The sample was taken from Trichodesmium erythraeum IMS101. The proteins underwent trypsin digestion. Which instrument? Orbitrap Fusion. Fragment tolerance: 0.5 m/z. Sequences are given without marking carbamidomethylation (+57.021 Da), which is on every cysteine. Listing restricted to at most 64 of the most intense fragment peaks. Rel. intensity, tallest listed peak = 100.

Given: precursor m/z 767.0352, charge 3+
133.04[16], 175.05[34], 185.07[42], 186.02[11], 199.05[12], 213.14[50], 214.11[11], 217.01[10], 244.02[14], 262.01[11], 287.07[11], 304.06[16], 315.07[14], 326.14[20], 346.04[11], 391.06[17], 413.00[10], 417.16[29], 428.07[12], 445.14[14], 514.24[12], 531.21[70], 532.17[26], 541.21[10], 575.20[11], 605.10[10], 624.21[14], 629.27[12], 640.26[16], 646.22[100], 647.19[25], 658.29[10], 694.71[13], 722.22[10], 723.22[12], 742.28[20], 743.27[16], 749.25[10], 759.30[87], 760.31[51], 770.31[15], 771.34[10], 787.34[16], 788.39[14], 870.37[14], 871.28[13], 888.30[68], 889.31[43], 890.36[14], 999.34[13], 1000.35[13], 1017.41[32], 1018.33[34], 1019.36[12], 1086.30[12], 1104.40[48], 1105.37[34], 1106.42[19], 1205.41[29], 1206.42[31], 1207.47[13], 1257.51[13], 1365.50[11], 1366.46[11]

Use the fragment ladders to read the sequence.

Precursor m/z 767.0352 at 3+ works out to 2298.084 Da neutral mass.

With water plus a proton (19.018) as the starting point, the y ladder from the C-terminus reads:
y1 175.05: +156.03 = R
y2 304.06: +129.01 = E
y3 417.16: +113.10 = L/I
y4 531.21: +114.05 = N
y5 646.22: +115.01 = D
y6 759.30: +113.08 = L/I
y7 888.30: +129.00 = E
y8 1017.41: +129.11 = E
y9 1104.40: +86.99 = S
y10 1205.41: +101.01 = T
y11 1365.50: +160.09 = C(+57.02)
Spacing between the final y ion and MH+: 933.59 = a gap, left open

b ladder, starting at 1.007 for a proton, read from the N-terminus:
b2 213.14: +212.13 = a gap that could be D + P, or L/I + V
b3 326.14: +113.00 = L/I
b? 640.26: +314.12 = a gap that could be K/Q + W
b? 787.34: +147.08 = F

The complement of y 1365.50 lies 147.26 from b 787.34: F

These steps get as far as [gap 212.13]L[gap 314.12]FFCTSEELDNLER, leaving the gaps open. Each L may be isoleucine.

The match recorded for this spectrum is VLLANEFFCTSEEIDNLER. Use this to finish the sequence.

Gap 212.13 -> VL (212.152)
Gap 314.12 -> ANE (314.123)
Peptide mass: 2298.084 Da (calculated).

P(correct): 99%
Marked peaks: [(175.05, "y1"), (185.07, "a2"), (213.14, "b2"), (287.07, "y2-NH3"), (304.06, "y2"), (326.14, "b3"), (417.16, "y3"), (531.21, "y4"), (532.17, "y4 M+1"), (640.26, "b6"), (646.22, "y5"), (647.19, "y5 M+1"), (742.28, "y6-NH3"), (759.30, "y6"), (760.31, "y6 M+1"), (770.31, "b7-NH3"), (787.34, "b7"), (870.37, "y7-H2O"), (888.30, "y7"), (889.31, "y7 M+1"), (1000.35, "y8-NH3"), (1017.41, "y8"), (1104.40, "y9"), (1105.37, "y9 M+1"), (1205.41, "y10"), (1365.50, "y11"), (1366.46, "y11 M+1")]